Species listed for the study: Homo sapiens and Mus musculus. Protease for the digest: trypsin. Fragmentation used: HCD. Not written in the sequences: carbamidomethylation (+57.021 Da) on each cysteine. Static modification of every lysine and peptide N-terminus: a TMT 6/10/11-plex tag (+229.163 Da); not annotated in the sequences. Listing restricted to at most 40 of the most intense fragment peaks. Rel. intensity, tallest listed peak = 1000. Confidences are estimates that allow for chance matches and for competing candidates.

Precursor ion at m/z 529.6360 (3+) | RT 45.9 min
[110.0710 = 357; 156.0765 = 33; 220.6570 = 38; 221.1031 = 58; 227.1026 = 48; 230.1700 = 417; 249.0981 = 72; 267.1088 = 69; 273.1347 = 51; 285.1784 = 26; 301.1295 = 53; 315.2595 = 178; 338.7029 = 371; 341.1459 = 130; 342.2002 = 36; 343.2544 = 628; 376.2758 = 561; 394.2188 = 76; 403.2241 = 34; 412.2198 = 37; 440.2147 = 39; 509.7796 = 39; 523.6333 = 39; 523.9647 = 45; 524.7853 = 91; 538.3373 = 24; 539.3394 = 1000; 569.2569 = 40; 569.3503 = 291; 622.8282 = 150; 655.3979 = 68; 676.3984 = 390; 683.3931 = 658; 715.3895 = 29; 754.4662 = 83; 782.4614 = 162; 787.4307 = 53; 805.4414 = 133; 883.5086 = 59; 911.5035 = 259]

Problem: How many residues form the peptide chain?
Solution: 9 residues in total.

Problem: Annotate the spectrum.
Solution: 376.2758 = y1+, 539.3394 = y2+, 676.3984 = y3+, 338.7029 = y3++, 805.4414 = y4+, 403.2241 = y4++, 509.7796 = y6++, 622.8282 = y8++, 343.2544 = b1+, 569.3503 = b3+, 683.3931 = b4+, 782.4614 = b5+, 911.5035 = b6+, 524.7853 = b7++, 787.4307 = y4-H2O+, 394.2188 = y4-H2O++, 315.2595 = a1+, 655.3979 = a4+, 754.4662 = a5+, 883.5086 = a6+, 523.6333 = precursor-H2O+++, 523.9647 = precursor-NH3+++, 227.1026 = int. PE, 249.0981 = int. EH-H2O, 267.1088 = int. EH, 273.1347 = int. HY-CO, 301.1295 = int. HY, 341.1459 = int. PEN, 440.2147 = int. PENV, 569.2569 = int. PENVE, 110.0710 = H immonium, 230.1700 = cleaved tag

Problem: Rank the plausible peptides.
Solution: IPENVEHYK
ID confidence: 99%
Also possible: nothing close

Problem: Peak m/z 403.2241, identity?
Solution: That's y4++ at m/z 403.2241, in other words the last 4 residues (EHYK), charge 2+.

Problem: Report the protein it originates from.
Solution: Alpha-1,3/1,6-mannosyltransferase ALG2 (Alg2, Q9DBE8, Mus musculus), residues 274 to 282.

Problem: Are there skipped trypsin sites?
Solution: No.

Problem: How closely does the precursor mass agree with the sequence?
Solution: We calculate m/z 529.6363, so the error is -0.5 ppm.